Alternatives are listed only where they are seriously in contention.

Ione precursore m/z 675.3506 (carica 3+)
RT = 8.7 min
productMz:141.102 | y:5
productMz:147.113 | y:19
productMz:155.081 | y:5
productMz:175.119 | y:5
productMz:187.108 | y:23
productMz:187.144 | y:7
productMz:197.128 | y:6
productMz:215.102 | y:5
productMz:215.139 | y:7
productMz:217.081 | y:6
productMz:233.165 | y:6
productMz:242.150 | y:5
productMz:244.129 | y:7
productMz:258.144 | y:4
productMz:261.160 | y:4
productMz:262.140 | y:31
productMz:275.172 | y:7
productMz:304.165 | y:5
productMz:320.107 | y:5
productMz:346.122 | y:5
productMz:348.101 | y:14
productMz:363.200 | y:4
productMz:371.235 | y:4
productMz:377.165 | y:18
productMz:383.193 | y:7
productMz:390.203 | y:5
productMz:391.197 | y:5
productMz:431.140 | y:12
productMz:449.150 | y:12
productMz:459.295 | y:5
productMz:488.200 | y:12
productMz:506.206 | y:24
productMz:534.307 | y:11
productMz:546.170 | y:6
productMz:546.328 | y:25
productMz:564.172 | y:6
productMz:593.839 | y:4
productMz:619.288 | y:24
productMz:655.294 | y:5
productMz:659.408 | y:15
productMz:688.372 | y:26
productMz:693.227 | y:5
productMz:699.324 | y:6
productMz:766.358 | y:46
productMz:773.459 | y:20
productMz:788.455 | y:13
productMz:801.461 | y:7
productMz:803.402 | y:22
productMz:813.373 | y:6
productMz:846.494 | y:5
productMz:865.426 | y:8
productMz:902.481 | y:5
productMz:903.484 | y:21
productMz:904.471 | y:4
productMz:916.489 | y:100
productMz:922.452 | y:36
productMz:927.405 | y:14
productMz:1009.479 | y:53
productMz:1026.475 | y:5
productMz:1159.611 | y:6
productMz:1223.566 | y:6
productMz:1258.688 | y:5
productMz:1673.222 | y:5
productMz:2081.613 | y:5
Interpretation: ITRYPGIDVSGVFLEDDK
Posterior probability: 99%
PTMs: none
Precursor error: +1.9 ppm
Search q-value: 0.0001
Order taken from the database: I1-T2, P5-G6
Peak assignments: 147.11 = y1 | 262.14 = y2 | 377.17 = y3 | 506.21 = y4 | 619.29 = y5 | 766.36 = y6 | 865.43 = y7 | 922.45 = y8 | 1009.48 = y9 | 1223.57 = y11 | 215.14 = b2 | 371.24 = b3 | 534.31 = b4 | 688.37 = b6 | 801.46 = b7 | 916.49 = b8 | 1159.61 = b11 | 1258.69 = b12 | 244.13 = y2-H2O | 488.20 = y4-H2O | 197.13 = b2-H2O | 187.14 = a2 | 155.08 = PG internal | 187.11 = VS internal | 215.10 = DV internal | 233.17 = FL-CO internal | 261.16 = FL internal | 304.17 = GVF internal | 383.19 = PGID internal | 390.20 = FLE internal | 391.20 = SGVF internal

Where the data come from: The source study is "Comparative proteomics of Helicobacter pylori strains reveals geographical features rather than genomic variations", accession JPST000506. The sample: organism: Helicobacter pylori. Peptides were produced with trypsin as the protease.